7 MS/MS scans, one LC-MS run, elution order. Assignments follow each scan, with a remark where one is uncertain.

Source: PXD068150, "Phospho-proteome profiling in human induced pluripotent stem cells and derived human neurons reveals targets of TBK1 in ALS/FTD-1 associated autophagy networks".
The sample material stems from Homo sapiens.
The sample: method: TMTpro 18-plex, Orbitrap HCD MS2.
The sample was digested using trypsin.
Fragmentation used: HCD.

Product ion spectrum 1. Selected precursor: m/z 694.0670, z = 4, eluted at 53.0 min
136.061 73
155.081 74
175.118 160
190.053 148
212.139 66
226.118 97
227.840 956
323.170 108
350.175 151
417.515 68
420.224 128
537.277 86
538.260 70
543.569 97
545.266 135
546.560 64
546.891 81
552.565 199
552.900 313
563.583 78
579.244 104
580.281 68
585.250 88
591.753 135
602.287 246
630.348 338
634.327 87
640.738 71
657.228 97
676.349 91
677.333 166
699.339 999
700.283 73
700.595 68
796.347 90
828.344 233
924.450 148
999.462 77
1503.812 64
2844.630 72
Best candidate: [+42.0106]-M[+15.9949]ENSHPPHHHHQQPPPQPGPSGER
Est. probability: 0.90
Order taken from the database: E2-H5, P6-H11, P16-Q17, P20-E23
Fragment assignments:
136.061 73 unassigned
155.081 74 internal PG
175.118 160 y1
190.053 148 b1
212.139 66 unassigned
226.118 97 internal QP
227.840 956 unassigned
323.170 108 internal QPP
350.175 151 y7^2+
417.515 68 unassigned
420.224 128 internal QPPP
537.277 86 unassigned
538.260 70 unassigned
543.569 97 unassigned
545.266 135 y5
546.560 64 unassigned
546.891 81 unassigned
552.565 199 b13^3+
552.900 313 b13^3+ 13C
563.583 78 unassigned
579.244 104 unassigned
580.281 68 unassigned
585.250 88 unassigned
591.753 135 unassigned
602.287 246 y6
630.348 338 unassigned
634.327 87 unassigned
640.738 71 unassigned
657.228 97 b5
676.349 91 unassigned
677.333 166 unassigned
699.339 999 y7
700.283 73 b11^2+
700.595 68 unassigned
796.347 90 unassigned
828.344 233 b13^2+
924.450 148 y9
999.462 77 unassigned
1503.812 64 unassigned
2844.630 72 unassigned

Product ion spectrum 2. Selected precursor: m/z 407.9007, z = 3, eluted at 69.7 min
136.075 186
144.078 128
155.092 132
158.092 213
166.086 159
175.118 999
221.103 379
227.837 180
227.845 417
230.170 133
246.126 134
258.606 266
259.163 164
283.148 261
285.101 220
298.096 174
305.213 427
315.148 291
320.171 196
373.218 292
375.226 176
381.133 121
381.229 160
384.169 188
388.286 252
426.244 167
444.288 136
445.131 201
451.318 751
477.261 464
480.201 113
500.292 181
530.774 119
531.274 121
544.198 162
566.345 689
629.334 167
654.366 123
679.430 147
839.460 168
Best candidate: [+304.2071]-GDVESVRR
Est. probability: 0.55
Alternatives: anything else (confidence 0.45)
Fragment assignments:
136.075 186 unassigned
144.078 128 unassigned
155.092 132 unassigned
158.092 213 y1-17
166.086 159 unassigned
175.118 999 y1
221.103 379 unassigned
227.837 180 unassigned
227.845 417 unassigned
230.170 133 unassigned
246.126 134 unassigned
258.606 266 unassigned
259.163 164 y4^2+
283.148 261 unassigned
285.101 220 unassigned
298.096 174 unassigned
305.213 427 tag ion
315.148 291 unassigned
320.171 196 unassigned
373.218 292 y6^2+
375.226 176 unassigned
381.133 121 unassigned
381.229 160 unassigned
384.169 188 unassigned
388.286 252 unassigned
426.244 167 unassigned
444.288 136 unassigned
445.131 201 unassigned
451.318 751 unassigned
477.261 464 b2
480.201 113 unassigned
500.292 181 y4-17
530.774 119 unassigned
531.274 121 unassigned
544.198 162 unassigned
566.345 689 unassigned
629.334 167 y5-17
654.366 123 unassigned
679.430 147 unassigned
839.460 168 unassigned

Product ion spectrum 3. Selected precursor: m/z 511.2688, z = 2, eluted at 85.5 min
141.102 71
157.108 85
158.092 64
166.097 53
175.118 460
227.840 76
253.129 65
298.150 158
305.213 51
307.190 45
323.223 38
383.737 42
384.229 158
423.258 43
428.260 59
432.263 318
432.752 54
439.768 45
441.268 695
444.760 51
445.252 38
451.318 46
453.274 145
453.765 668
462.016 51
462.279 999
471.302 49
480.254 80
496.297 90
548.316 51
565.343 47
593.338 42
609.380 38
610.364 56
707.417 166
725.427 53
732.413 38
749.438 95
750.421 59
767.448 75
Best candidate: not identified

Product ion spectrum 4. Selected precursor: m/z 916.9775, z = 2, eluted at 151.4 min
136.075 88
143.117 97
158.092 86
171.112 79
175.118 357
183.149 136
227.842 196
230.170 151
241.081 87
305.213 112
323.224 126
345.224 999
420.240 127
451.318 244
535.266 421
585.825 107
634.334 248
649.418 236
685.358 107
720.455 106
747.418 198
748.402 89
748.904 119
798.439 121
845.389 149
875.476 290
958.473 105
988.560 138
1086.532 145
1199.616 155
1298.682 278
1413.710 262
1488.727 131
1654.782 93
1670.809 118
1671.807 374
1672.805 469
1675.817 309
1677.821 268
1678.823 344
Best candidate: [+304.2071]-DDVIQIC[+57.0215]GPADGIR
Est. probability: 0.99
Order taken from the database: G8-D11, G12-I13
Fragment assignments:
136.075 88 unassigned
143.117 97 internal GI-28
158.092 86 y1-17
171.112 79 internal GI
175.118 357 y1
183.149 136 unassigned
227.842 196 unassigned
230.170 151 unassigned
241.081 87 unassigned
305.213 112 tag ion
323.224 126 unassigned
345.224 999 y3
420.240 127 b1
451.318 244 unassigned
535.266 421 b2
585.825 107 unassigned
634.334 248 b3
649.418 236 unassigned
685.358 107 y7
720.455 106 unassigned
747.418 198 b4
748.402 89 unassigned
748.904 119 unassigned
798.439 121 unassigned
845.389 149 y8
875.476 290 b5
958.473 105 y9
988.560 138 b6
1086.532 145 y10
1199.616 155 y11
1298.682 278 y12
1413.710 262 y13
1488.727 131 b11
1654.782 93 unassigned
1670.809 118 unassigned
1671.807 374 unassigned
1672.805 469 unassigned
1675.817 309 unassigned
1677.821 268 unassigned
1678.823 344 unassigned

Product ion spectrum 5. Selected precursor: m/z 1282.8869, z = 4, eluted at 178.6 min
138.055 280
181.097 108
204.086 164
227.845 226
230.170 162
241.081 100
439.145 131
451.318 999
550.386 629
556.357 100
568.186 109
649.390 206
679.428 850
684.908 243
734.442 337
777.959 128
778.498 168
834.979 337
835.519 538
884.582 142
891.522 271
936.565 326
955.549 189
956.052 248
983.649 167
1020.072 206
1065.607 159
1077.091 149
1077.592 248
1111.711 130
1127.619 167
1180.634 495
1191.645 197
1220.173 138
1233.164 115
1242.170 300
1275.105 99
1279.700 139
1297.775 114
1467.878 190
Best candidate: [+304.2071]-FK[+304.2071]VQGEAVSNIQENTQT[+79.9663]PTVQEESEEEEVDETGVEVK[+304.2071]
Est. probability: 0.60
Alternatives: [+304.2071]-FK[+304.2071]VQGEAVSNIQENTQTPTVQEES[+79.9663]EEEEVDETGVEVK[+304.2071] (confidence 0.25); [+304.2071]-FK[+304.2071]VQGEAVSNIQENTQTPT[+79.9663]VQEESEEEEVDETGVEVK[+304.2071] (confidence 0.10)
Fragment assignments for the leading candidate:
138.055 280 unassigned
181.097 108 unassigned
204.086 164 unassigned
227.845 226 unassigned
230.170 162 unassigned
241.081 100 unassigned
439.145 131 unassigned
451.318 999 y1
550.386 629 y2
556.357 100 b4^2+
568.186 109 unassigned
649.390 206 b6^2+
679.428 850 y3
684.908 243 b7^2+
734.442 337 b8^2+
777.959 128 b9^2+
778.498 168 y4
834.979 337 b10^2+
835.519 538 y5
884.582 142 b2
891.522 271 b11^2+
936.565 326 y6
955.549 189 b12^2+
956.052 248 b12^2+ 13C
983.649 167 b3
1020.072 206 b13^2+
1065.607 159 y7
1077.091 149 b14^2+
1077.592 248 b14^2+ 13C
1111.711 130 b4
1127.619 167 b15^2+
1180.634 495 y8
1191.645 197 b16^2+
1220.173 138 unassigned
1233.164 115 b17-98^2+
1242.170 300 unassigned
1275.105 99 y20-17^2+
1279.700 139 y9
1297.775 114 b6
1467.878 190 b8

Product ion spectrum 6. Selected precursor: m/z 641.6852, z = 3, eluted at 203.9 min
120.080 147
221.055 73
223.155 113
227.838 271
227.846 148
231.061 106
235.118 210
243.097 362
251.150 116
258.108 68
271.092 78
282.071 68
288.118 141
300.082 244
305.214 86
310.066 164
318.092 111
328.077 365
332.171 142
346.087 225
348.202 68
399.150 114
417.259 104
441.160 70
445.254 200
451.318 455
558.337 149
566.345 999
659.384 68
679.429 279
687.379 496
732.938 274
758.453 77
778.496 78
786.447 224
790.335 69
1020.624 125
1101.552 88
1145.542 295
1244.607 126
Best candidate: no peptide assigned

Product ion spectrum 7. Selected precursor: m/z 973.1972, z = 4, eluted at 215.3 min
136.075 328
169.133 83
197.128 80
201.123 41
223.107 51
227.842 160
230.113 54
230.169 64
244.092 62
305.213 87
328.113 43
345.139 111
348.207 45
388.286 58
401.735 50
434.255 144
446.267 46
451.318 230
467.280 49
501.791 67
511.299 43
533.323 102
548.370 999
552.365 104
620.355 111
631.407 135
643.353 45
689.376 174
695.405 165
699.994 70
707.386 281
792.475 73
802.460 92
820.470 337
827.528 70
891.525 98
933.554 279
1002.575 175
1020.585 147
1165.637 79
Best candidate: [+304.2071]-EVSSLLSYTQDLTGDGDGEDGDGSDT[+79.9663]PVM[+15.9949]PK[+304.2071]
Est. probability: 0.30
Alternatives: [+304.2071]-EVSSLLSYTQDLTGDGDGEDGDGS[+79.9663]DTPVM[+15.9949]PK[+304.2071] (confidence 0.20); [+304.2071]-EVSSLLSYT[+79.9663]QDLTGDGDGEDGDGSDTPVM[+15.9949]PK[+304.2071] (confidence 0.15); [+304.2071]-EVSSLLSYTQDLT[+79.9663]GDGDGEDGDGSDTPVM[+15.9949]PK[+304.2071] (confidence 0.10); anything else (confidence 0.25)
Fragment assignments for the leading candidate:
136.075 328 imm Y
169.133 83 internal PV-28
197.128 80 internal PV
201.123 41 internal SL
223.107 51 unassigned
227.842 160 unassigned
230.113 54 internal TQ
230.169 64 unassigned
244.092 62 internal QD
305.213 87 tag ion
328.113 43 unassigned
345.139 111 internal TQD
348.207 45 y3^2+
388.286 58 unassigned
401.735 50 unassigned
434.255 144 b1
446.267 46 y5^2+
451.318 230 y1
467.280 49 unassigned
501.791 67 unassigned
511.299 43 unassigned
533.323 102 b2
548.370 999 y2
552.365 104 unassigned
620.355 111 b3
631.407 135 y3-64
643.353 45 unassigned
689.376 174 b4-18
695.405 165 y3
699.994 70 unassigned
707.386 281 b4
792.475 73 a5
802.460 92 b5-18
820.470 337 b5
827.528 70 y5-64
891.525 98 y5
933.554 279 b6
1002.575 175 b7-18
1020.585 147 b7
1165.637 79 b8-18